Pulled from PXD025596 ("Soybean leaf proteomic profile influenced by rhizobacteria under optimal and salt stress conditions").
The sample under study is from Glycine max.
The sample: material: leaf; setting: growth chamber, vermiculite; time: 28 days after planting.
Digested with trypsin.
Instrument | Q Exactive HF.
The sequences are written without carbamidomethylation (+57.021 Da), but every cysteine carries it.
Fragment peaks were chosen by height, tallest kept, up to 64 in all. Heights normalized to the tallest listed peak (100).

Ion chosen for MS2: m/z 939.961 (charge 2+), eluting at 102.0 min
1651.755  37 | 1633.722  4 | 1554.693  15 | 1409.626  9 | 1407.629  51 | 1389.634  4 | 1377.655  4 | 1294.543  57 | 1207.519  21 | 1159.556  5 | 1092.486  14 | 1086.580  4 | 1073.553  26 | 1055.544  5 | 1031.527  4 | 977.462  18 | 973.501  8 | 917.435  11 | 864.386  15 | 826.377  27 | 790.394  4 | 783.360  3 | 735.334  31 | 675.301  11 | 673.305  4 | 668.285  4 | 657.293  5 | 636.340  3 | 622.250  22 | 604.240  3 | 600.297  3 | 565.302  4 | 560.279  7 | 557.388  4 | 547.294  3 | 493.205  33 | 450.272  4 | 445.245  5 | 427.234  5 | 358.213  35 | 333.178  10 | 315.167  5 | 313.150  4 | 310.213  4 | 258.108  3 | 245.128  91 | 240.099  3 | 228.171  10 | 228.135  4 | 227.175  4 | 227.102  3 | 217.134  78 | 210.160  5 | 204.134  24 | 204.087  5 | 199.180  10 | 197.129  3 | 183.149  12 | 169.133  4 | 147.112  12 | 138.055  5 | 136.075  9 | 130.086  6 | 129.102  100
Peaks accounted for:
y1-H2O 129.102
y1-NH3 130.086
y1 147.112
int VP-CO 169.133
int VP 197.129
y2 204.134
b2-H2O 210.160
int PF-CO 217.134
b2 228.171
int PF 245.128
y3-H2O 315.167
y3 333.178
int PFL 358.213
int PFLS 445.245
y4 493.205
y5-H2O 604.240
y5 622.250
int PFLSDD 675.301
y6 735.334
y14++ 826.377
y7 864.386
y8 977.462
y9 1092.486
y10 1207.519
y11 1294.543
y12-H2O 1389.634
y12 1407.629
y13 1554.693
y14-H2O 1633.722
y14 1651.755
Proposed peptides: {"KVPFLSDDLELECEGK": "very strong"}
Modified residues: only the fixed ones; Backbone bonds with an ion: 14 of 15; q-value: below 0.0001; Source protein: Photosystem I reaction center subunit N, chloroplastic (LOC100306036, C6SXP5); Location: 138-153